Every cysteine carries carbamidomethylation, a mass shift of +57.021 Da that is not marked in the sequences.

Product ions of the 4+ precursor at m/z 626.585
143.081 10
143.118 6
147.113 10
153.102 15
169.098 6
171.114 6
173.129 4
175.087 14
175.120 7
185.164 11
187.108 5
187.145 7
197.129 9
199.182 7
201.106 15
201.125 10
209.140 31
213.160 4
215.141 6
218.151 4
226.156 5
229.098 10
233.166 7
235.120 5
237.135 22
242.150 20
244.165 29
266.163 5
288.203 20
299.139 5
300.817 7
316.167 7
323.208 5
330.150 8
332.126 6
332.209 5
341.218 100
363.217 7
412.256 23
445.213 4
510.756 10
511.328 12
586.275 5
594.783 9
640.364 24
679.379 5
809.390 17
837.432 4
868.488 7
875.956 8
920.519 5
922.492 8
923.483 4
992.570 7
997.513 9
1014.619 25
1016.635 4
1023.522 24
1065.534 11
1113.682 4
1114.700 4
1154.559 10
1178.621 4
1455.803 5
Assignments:
143.081,b2
147.113,y1
171.114,y3 2+
226.156,y2-H2O
242.150,b3
244.165,y2
323.208,y3-H2O
341.218,y3
363.217,int(PHK)
412.256,y4
511.328,y5
640.364,y6
868.488,y8
875.956,b15 2+
923.483,b16-H2O 2+
997.513,y9
What it could be:
* AAVLW(ox)EPHKPFTIEDIEVAPPK | 0.45
* AAVLWEP(ox)HKPFTIEDIEVAPPK | 0.10
* AAVLWEPHKP(ox)FTIEDIEVAPPK | 0.10
The peaks do not settle the modification site.
Neutral mass: 2502.311 Da

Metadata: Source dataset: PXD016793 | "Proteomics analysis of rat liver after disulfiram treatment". The biological material was derived from Rattus norvegicus. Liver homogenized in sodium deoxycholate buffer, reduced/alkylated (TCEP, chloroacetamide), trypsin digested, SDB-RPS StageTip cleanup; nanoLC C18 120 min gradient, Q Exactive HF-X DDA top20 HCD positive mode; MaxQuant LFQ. Proteins were proteolysed with trypsin. Fragmentation by HCD.